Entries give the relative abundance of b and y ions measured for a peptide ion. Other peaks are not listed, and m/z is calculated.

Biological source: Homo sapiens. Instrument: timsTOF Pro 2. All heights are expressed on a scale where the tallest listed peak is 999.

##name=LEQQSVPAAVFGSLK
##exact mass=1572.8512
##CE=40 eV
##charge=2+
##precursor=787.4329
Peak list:
243.134 ... 334 [b2]
260.197 ... 461 [y2]
371.193 ... 465 [b3]
404.250 ... 213 [y4]
499.251 ... 235 [b4]
551.319 ... 916 [y5]
586.283 ... 178 [b5]
650.387 ... 165 [y6]
685.352 ... 245 [b6]
721.424 ... 220 [y7]
792.461 ... 325 [y8]
853.441 ... 302 [b8]
889.514 ... 999 [y9]
988.583 ... 547 [y10]
1075.615 ... 328 [y11]
1203.673 ... 331 [y12]

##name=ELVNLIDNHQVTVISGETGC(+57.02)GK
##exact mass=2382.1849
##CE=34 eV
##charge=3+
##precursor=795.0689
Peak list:
243.134 ... 316 [b2]
364.165 ... 316 [y3]
398.169 ... 380 [y8++]
421.186 ... 255 [y4]
454.711 ... 97 [y9++]
456.245 ... 528 [b4]
504.245 ... 706 [y10++]
522.234 ... 290 [y5]
554.769 ... 490 [y11++]
569.329 ... 261 [b5]
638.338 ... 474 [b11++]
651.277 ... 500 [y6]
682.413 ... 29 [b6]
688.862 ... 406 [b12++]
708.298 ... 400 [y7]
736.862 ... 509 [y14++]
738.396 ... 806 [b13++]
793.883 ... 268 [y15++]
795.330 ... 999 [y8]
838.454 ... 364 [b15++]
851.397 ... 606 [y16++]
907.939 ... 429 [y17++]
908.414 ... 297 [y9]
964.481 ... 303 [y18++]
1007.483 ... 367 [y10]
1021.502 ... 799 [y19++]
1048.542 ... 139 [b9]
1071.036 ... 129 [y20++]
1108.530 ... 361 [y11]
1207.599 ... 171 [y12]
1275.669 ... 309 [b11]
1475.785 ... 190 [b13]

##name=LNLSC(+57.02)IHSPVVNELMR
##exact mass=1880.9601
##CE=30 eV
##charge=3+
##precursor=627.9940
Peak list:
228.134 ... 218 [b2]
419.243 ... 201 [y3]
428.250 ... 111 [b4]
463.232 ... 170 [b8++]
479.263 ... 201 [y8++]
522.779 ... 190 [y9++]
548.286 ... 137 [y4]
561.292 ... 247 [b10++]
588.281 ... 324 [b5]
591.308 ... 210 [y10++]
647.850 ... 174 [y11++]
662.329 ... 431 [y5]
701.365 ... 117 [b6]
727.866 ... 245 [y12++]
761.397 ... 124 [y6]
771.382 ... 505 [y13++]
827.924 ... 772 [y14++]
838.424 ... 107 [b7]
860.466 ... 29 [y7]
884.945 ... 999 [y15++]
925.456 ... 81 [b8]
957.519 ... 428 [y8]
1044.551 ... 225 [y9]
1121.577 ... 93 [b10]
1181.609 ... 121 [y10]
1294.694 ... 113 [y11]
1454.724 ... 104 [y12]

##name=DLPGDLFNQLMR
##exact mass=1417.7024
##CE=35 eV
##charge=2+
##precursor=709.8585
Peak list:
306.159 ... 999 [y2]
547.302 ... 654 [y4]
661.345 ... 598 [y5]
758.372 ... 542 [b7]
808.413 ... 535 [y6]
921.497 ... 387 [y7]
1036.524 ... 605 [y8]
1093.546 ... 598 [y9]

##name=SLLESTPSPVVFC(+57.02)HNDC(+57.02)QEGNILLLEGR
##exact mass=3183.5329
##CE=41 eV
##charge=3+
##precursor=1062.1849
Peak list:
314.207 ... 999 [b3]
443.250 ... 387 [b4]
474.267 ... 580 [y4]
530.282 ... 497 [b5]
587.351 ... 382 [y5]
631.330 ... 226 [b6]
700.435 ... 561 [y6]
815.415 ... 235 [b8]
984.584 ... 235 [y9]
1011.536 ... 520 [b10]
1110.604 ... 285 [b11]
1113.626 ... 400 [y10]
1185.570 ... 198 [y20++]
1257.672 ... 253 [b12]
1277.613 ... 548 [y22++]
1328.136 ... 414 [y23++]
1371.652 ... 640 [y24++]

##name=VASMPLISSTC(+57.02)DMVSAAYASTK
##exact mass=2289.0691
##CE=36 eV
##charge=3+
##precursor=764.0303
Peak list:
335.193 ... 540 [y3]
399.703 ... 511 [y8++]
569.293 ... 301 [y5]
599.322 ... 229 [b6]
640.330 ... 229 [y6]
652.286 ... 580 [y12++]
711.367 ... 786 [y7]
712.406 ... 242 [b7]
798.399 ... 999 [y8]
799.438 ... 305 [b8]
897.468 ... 527 [y9]
951.453 ... 950 [y18++]
1028.508 ... 236 [y10]
1143.535 ... 308 [y11]
1262.576 ... 36 [b12]
1303.566 ... 210 [y12]
1393.616 ... 160 [b13]
1579.716 ... 226 [b15]

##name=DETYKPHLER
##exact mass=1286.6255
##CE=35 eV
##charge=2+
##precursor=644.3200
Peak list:
245.077 ... 460 [b2]
346.124 ... 41 [b3]
417.246 ... 312 [y3]
554.305 ... 629 [y4]
637.283 ... 608 [b5]
651.357 ... 999 [y5]
779.452 ... 481 [y6]
942.516 ... 300 [y7]
1043.563 ... 341 [y8]

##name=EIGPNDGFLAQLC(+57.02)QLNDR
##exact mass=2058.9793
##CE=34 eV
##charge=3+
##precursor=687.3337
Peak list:
404.189 ... 234 [y3]
517.273 ... 388 [y4]
626.278 ... 478 [b6]
645.331 ... 356 [y5]
683.299 ... 442 [b7]
805.362 ... 999 [y6]
830.368 ... 352 [b8]
880.923 ... 172 [y15++]
918.446 ... 464 [y7]
943.452 ... 615 [b9]
1014.489 ... 288 [b10]
1046.505 ... 331 [y8]
1117.542 ... 32 [y9]
1142.548 ... 305 [b11]
1255.632 ... 262 [b12]

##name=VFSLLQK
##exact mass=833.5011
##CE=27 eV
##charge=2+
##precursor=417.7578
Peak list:
275.171 ... 456 [y2]
388.255 ... 421 [y3]
501.340 ... 114 [y4]
588.372 ... 732 [y5]
688.403 ... 507 [b6]
735.440 ... 999 [y6]